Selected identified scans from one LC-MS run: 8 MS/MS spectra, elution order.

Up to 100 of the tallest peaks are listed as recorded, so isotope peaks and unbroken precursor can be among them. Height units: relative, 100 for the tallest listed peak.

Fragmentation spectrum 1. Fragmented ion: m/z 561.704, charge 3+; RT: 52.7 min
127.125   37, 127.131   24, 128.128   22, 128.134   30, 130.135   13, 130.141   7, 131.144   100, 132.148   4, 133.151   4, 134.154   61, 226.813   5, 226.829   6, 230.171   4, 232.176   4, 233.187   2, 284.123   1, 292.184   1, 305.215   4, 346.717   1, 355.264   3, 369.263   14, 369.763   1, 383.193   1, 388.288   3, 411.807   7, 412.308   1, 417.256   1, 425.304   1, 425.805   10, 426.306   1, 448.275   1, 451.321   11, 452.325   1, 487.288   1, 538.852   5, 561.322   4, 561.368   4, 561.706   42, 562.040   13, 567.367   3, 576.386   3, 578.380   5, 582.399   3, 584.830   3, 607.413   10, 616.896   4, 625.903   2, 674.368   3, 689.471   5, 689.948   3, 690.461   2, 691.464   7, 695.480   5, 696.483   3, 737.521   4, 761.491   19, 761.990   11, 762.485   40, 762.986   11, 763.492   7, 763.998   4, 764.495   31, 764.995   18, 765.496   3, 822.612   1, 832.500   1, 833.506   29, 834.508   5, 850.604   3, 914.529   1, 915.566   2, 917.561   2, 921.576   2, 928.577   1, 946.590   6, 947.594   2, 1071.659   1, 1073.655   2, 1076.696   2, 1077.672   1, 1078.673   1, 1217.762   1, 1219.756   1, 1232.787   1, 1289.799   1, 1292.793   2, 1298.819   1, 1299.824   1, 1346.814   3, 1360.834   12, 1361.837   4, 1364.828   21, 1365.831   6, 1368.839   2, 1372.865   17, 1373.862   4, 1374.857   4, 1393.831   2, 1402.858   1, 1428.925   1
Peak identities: {"127.125": "reporter", "127.131": "reporter", "128.128": "reporter", "128.134": "reporter", "130.135": "reporter", "130.141": "reporter", "131.144": "reporter", "132.148": "reporter", "133.151": "reporter", "134.154": "reporter", "284.123": "int. PEG", "305.215": "whole tag", "369.263": "b1^2", "369.763": "b1^2 13C", "383.193": "int. PEGV", "417.256": "y5^2", "425.805": "b2^2", "426.306": "b2^2 13C", "451.321": "y1", "452.325": "y1 13C", "538.852": "b4^2", "561.706": "precursor^3", "562.040": "precursor^3 13C", "567.367": "b5^2", "607.413": "y3", "616.896": "b6^2", "737.521": "b1", "822.612": "a2", "833.506": "y5", "834.508": "y5 13C", "850.604": "b2", "928.577": "y6-H2O", "946.590": "y6", "947.594": "y6 13C", "1076.696": "b4", "1232.787": "b6"}
Putative peptide: (tmtpro)-K(tmtpro)LPEGVK(tmtpro), almost certain, 98%

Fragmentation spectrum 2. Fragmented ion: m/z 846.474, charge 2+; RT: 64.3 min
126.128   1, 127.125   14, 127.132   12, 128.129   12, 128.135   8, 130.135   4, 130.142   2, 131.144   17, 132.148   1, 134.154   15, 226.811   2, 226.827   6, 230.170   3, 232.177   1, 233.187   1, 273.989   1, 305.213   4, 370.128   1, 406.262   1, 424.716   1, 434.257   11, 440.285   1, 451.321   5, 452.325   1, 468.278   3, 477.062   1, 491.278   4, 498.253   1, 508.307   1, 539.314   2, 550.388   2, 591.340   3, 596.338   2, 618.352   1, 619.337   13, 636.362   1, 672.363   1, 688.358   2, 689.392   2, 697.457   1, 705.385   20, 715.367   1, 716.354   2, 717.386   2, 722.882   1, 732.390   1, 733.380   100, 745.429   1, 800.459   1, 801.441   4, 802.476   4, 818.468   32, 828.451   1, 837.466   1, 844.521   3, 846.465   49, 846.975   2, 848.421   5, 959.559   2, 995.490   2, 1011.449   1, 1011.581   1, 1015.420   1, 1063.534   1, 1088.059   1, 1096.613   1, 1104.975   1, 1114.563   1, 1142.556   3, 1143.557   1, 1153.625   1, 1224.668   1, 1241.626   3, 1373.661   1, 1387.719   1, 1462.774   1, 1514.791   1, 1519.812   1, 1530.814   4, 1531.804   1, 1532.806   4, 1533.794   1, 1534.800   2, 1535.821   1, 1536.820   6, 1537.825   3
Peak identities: {"126.128": "reporter", "127.125": "reporter", "127.132": "reporter", "128.129": "reporter", "128.135": "reporter", "130.135": "reporter", "130.142": "reporter", "131.144": "reporter", "132.148": "reporter", "134.154": "reporter", "305.213": "whole tag", "424.716": "b5^2", "440.285": "a1", "451.321": "y1", "452.325": "y1 13C", "468.278": "b1", "498.253": "b6^2", "539.314": "b2", "550.388": "y2", "596.338": "b3", "697.457": "y3", "837.466": "precursor-H2O^2", "844.521": "y4", "848.421": "b5", "959.559": "y5", "995.490": "b6", "1096.613": "y6", "1114.563": "a7", "1142.556": "b7", "1143.557": "b7 13C", "1153.625": "y7", "1224.668": "y8", "1241.626": "b8"}
Putative peptide: (tmtpro)-YAGHDFFVK(tmtpro), highly likely, 90%

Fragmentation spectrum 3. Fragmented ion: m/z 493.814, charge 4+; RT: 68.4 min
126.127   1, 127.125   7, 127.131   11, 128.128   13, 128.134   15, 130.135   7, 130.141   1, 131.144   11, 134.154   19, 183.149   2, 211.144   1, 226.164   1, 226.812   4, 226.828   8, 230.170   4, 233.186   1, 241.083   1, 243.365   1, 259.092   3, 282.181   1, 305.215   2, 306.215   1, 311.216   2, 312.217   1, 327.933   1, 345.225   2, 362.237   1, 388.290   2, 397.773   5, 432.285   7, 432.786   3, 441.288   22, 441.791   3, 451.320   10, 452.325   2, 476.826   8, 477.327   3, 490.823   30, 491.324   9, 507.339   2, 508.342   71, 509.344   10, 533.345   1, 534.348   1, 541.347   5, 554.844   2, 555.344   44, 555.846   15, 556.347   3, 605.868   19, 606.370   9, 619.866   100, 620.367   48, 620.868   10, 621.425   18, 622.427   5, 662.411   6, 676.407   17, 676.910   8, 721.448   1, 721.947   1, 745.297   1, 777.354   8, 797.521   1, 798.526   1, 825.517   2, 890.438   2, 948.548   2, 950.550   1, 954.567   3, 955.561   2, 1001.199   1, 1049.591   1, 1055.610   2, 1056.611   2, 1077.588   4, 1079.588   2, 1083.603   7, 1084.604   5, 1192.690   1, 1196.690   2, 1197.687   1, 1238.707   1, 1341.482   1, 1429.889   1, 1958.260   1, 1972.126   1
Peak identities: {"126.127": "reporter", "127.125": "reporter", "127.131": "reporter", "128.128": "reporter", "128.134": "reporter", "130.135": "reporter", "130.141": "reporter", "131.144": "reporter", "134.154": "reporter", "226.164": "y1^2", "241.083": "int. EE-H2O", "259.092": "int. EE", "305.215": "whole tag", "306.215": "whole tag 13C", "311.216": "y3^2", "362.237": "b1", "397.773": "b2^2", "441.288": "b3^2", "441.791": "b3^2 13C", "451.320": "y1", "452.325": "y1 13C", "490.823": "b4^2", "491.324": "b4^2 13C", "508.342": "y2", "509.344": "y2 13C", "555.344": "b5^2", "555.846": "b5^2 13C", "556.347": "b5^2 13C2", "619.866": "b6^2", "620.367": "b6^2 13C", "620.868": "b6^2 13C2", "621.425": "y3", "622.427": "y3 13C", "676.407": "b7^2", "676.910": "b7^2 13C"}
Putative peptide: (tmtpro)-GK(tmtpro)SVEEILGK(tmtpro), almost certain, 99%

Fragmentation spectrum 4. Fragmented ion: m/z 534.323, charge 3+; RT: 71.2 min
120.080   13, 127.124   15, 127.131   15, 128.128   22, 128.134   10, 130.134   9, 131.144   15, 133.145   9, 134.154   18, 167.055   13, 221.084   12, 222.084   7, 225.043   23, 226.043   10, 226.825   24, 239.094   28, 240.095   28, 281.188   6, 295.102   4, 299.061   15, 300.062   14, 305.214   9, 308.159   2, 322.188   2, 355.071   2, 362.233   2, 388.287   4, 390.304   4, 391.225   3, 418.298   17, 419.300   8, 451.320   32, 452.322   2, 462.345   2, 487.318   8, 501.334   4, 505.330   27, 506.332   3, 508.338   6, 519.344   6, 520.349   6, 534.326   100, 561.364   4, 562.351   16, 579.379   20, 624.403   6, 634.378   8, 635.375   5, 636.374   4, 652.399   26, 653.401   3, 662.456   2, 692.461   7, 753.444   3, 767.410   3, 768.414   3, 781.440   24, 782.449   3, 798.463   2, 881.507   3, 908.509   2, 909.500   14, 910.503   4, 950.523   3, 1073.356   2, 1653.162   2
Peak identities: {"120.080": "imm. F", "127.124": "reporter", "127.131": "reporter", "128.128": "reporter", "128.134": "reporter", "130.134": "reporter", "131.144": "reporter", "133.145": "reporter", "134.154": "reporter", "305.214": "whole tag", "390.304": "a1", "418.298": "b1", "419.300": "b1 13C", "451.320": "y1", "452.322": "y1 13C", "487.318": "b2-H2O", "505.330": "b2", "506.332": "b2 13C", "534.326": "precursor^3", "561.364": "y2-H2O", "562.351": "y2-NH3", "579.379": "y2", "624.403": "a3", "652.399": "b3", "653.401": "b3 13C", "692.461": "y3", "753.444": "a4", "781.440": "b4", "782.449": "b4 13C", "881.507": "a5", "909.500": "b5", "910.503": "b5 13C"}
Putative peptide: (tmtpro)-LSFEQLQK(tmtpro), almost certain, 99%

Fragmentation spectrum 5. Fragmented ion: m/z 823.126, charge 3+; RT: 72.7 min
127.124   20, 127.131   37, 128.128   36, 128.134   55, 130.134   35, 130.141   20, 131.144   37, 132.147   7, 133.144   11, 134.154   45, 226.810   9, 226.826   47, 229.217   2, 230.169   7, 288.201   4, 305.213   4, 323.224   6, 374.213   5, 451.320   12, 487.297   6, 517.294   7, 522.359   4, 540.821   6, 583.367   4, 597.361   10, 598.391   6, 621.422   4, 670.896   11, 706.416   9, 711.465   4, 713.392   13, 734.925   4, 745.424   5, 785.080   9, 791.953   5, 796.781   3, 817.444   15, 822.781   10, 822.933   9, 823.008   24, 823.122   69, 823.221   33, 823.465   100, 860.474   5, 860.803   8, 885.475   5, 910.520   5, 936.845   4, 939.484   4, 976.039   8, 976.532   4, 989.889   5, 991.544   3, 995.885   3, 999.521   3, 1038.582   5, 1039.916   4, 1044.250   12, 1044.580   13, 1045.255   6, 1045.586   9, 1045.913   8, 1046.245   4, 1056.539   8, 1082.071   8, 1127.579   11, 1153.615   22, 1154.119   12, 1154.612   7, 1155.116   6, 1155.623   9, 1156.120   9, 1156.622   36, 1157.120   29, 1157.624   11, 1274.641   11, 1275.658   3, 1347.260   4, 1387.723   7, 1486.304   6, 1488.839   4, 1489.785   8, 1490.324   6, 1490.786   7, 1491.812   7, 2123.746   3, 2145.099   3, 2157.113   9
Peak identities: {"127.124": "reporter", "127.131": "reporter", "128.128": "reporter", "128.134": "reporter", "130.134": "reporter", "130.141": "reporter", "131.144": "reporter", "132.147": "reporter", "133.144": "reporter", "134.154": "reporter", "305.213": "whole tag", "374.213": "y3", "487.297": "y4", "517.294": "b2", "540.821": "b4^2", "597.361": "b5^2", "670.896": "b6^2", "706.416": "b7^2", "713.392": "y6", "734.925": "b8^2", "791.953": "b9^2", "817.444": "precursor-NH3^3", "823.122": "precursor^3", "885.475": "y8", "910.520": "y14^2", "976.039": "y15^2", "976.532": "y15^2 13C", "999.521": "y9", "1038.582": "b14-H2O^2", "1056.539": "y10", "1127.579": "y11", "1274.641": "y12", "1387.723": "y13"}
Putative peptide: (tmtpro)-PDMK(tmtpro)LFAGNATPELAQR, almost certain, 99%

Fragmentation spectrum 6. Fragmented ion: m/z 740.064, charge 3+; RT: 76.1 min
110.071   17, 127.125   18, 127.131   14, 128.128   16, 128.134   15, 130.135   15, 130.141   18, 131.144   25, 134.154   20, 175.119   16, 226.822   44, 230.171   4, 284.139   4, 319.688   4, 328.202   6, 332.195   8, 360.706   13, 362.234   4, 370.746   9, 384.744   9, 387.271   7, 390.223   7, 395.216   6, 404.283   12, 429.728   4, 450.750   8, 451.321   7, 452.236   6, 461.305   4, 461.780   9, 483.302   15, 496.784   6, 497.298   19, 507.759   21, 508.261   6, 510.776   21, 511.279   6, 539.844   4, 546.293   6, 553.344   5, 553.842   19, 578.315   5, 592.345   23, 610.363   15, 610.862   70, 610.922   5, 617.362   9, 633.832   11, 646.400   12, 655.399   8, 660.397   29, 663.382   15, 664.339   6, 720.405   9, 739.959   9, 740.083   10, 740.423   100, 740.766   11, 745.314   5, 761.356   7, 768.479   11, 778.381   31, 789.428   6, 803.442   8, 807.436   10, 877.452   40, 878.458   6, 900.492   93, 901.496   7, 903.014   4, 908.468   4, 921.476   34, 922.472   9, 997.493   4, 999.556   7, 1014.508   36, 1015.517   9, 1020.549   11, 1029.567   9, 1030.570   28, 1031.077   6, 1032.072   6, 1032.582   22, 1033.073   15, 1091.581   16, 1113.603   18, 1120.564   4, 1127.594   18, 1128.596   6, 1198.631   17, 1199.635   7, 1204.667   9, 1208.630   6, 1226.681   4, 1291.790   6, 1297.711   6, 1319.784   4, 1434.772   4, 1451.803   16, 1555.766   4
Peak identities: {"110.071": "imm. H", "127.125": "reporter", "127.131": "reporter", "128.128": "reporter", "128.134": "reporter", "130.135": "reporter", "130.141": "reporter", "131.144": "reporter", "134.154": "reporter", "175.119": "y1", "404.283": "b1", "461.305": "b2", "507.759": "y8^2", "508.261": "y8^2 13C", "592.345": "b3", "663.382": "b4", "664.339": "y5", "720.405": "b5", "761.356": "y6-NH3", "778.381": "y6", "789.428": "b6-H2O", "807.436": "b6", "877.452": "y7", "878.458": "y7 13C", "921.476": "b7", "922.472": "b7 13C", "997.493": "y8-NH3", "1014.508": "y8", "1015.517": "y8 13C", "1020.549": "b8", "1091.581": "b9", "1127.594": "y9", "1128.596": "y9 13C", "1198.631": "y10", "1199.635": "y10 13C", "1204.667": "b10", "1297.711": "y11"}
Putative peptide: (tmtpro)-VGMAGSNVALHVNNLFDR, almost certain, 99%
Apparently also in the isolation window: (tmtpro)-RGHIPGALNVPWTELVR, charge 3, m/z 740.43; its peaks: y3 387.271, y5 617.362, b3 655.399, b4 768.479, y6 803.442, y7 900.492, y8 999.556, y9 1113.603, y10 1226.681, b10 1319.784, y13 1451.803

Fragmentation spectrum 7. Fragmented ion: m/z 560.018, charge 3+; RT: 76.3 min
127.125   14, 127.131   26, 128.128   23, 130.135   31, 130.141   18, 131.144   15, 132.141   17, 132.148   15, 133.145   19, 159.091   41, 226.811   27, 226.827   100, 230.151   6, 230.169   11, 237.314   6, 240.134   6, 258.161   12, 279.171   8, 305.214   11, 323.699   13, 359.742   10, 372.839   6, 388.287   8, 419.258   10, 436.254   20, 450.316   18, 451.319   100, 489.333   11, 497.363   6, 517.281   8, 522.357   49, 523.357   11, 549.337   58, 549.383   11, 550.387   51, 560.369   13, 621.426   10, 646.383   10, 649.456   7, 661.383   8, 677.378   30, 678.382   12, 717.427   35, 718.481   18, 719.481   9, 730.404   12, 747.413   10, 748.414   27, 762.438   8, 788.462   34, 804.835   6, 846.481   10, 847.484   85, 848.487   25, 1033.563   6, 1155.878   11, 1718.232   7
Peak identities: {"127.125": "reporter", "127.131": "reporter", "128.128": "reporter", "130.135": "reporter", "130.141": "reporter", "131.144": "reporter", "132.141": "reporter", "132.148": "reporter", "133.145": "reporter", "305.214": "whole tag", "359.742": "y4^2", "451.319": "y1", "522.357": "y2", "523.357": "y2 13C", "621.426": "y3", "677.378": "b4", "678.382": "b4 13C", "718.481": "y4", "719.481": "y4 13C", "847.484": "b6", "848.487": "b6 13C"}
Putative peptide: (tmtpro)-DLSGIGIPVAK(tmtpro), almost certain, 99%

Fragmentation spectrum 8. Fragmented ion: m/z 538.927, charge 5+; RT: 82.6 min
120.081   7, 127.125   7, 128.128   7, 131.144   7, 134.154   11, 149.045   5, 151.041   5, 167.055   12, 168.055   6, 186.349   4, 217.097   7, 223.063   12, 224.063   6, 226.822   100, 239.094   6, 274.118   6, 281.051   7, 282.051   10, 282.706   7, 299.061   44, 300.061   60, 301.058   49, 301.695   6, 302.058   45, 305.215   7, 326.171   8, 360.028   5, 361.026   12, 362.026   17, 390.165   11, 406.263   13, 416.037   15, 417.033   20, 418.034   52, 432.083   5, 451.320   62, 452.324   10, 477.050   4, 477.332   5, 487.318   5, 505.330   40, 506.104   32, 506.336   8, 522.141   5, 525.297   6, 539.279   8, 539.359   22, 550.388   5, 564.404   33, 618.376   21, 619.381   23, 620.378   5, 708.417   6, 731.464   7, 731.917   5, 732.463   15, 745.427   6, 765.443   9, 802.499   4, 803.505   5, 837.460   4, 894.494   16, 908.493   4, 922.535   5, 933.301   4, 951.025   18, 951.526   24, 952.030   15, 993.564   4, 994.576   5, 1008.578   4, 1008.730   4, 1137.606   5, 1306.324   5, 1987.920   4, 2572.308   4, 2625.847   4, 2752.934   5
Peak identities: {"127.125": "reporter", "128.128": "reporter", "131.144": "reporter", "134.154": "reporter", "282.706": "y2^2", "305.215": "whole tag", "390.165": "int. PYE", "406.263": "b1", "451.320": "y1", "452.324": "y1 13C", "477.332": "a2", "487.318": "b2-H2O", "505.330": "b2", "506.336": "b2 13C", "564.404": "y2", "731.917": "b10^2", "765.443": "b4", "894.494": "b5", "951.025": "b15^2", "951.526": "b15^2 13C", "952.030": "b15^2 13C2", "993.564": "b6", "994.576": "b6 13C"}
Putative peptide: (tmtpro)-TVPYEVAEIRPQVGGIIIK(tmtpro), almost certain, 99%

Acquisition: Proteolysis: trypsin. Recorded on Orbitrap Fusion Lumos.